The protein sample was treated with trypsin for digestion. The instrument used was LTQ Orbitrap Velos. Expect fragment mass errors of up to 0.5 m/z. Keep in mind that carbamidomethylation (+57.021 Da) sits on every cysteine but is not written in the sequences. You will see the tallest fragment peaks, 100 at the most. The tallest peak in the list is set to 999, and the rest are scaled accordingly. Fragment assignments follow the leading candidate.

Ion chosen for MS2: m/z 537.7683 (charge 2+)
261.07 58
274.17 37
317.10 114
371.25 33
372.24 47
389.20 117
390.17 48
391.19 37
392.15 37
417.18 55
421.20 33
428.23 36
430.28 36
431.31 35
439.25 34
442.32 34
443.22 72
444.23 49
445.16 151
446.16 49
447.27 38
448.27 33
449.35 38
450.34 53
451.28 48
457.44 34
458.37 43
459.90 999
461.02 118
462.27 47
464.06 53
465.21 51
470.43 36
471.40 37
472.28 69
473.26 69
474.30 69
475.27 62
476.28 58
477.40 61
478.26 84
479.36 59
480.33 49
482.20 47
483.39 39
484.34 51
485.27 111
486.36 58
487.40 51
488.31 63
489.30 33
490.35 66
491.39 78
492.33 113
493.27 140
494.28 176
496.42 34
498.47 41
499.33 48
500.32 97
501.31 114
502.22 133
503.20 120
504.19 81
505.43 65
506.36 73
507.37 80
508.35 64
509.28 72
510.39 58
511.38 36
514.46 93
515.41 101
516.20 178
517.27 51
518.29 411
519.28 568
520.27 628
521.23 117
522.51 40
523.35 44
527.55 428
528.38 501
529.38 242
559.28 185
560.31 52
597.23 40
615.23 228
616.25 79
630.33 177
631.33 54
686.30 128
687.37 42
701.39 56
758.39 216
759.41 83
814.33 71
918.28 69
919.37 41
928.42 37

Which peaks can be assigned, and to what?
{"y2 +NK": 261.07, "y3 +Q": 389.20, "y5 +VA": 559.28, "y6 +A": 630.33, "y7 +A": 701.39, "y8 +G": 758.39, "y9^2 +C": 459.90, "b3 +GVC": 317.10, "b5 +GA": 445.16, "b6 +A": 516.20, "b7 +V": 615.23, "b8 +A": 686.30, "b9 +Q": 814.33, "b10 +N": 928.42, "y4-17": 443.22, "b7-18": 597.23, "prec-18^2": 528.38, "b5+i": 446.16, "b6+i": 517.27, "y5+i": 560.31, "b7+i": 616.25, "y6+i": 631.33, "b8+i": 687.37, "y8+i": 759.41}

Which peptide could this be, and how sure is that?
#1 GVCGAAVAQNK: very strong

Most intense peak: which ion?
The ion y9^2 gives the peak at m/z 459.90; it corresponds to the last 9 residues (CGAAVAQNK), charge 2+.

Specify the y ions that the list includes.
y2, y3, y5, y6, y7, y8 and y9.

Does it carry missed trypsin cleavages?
None were missed.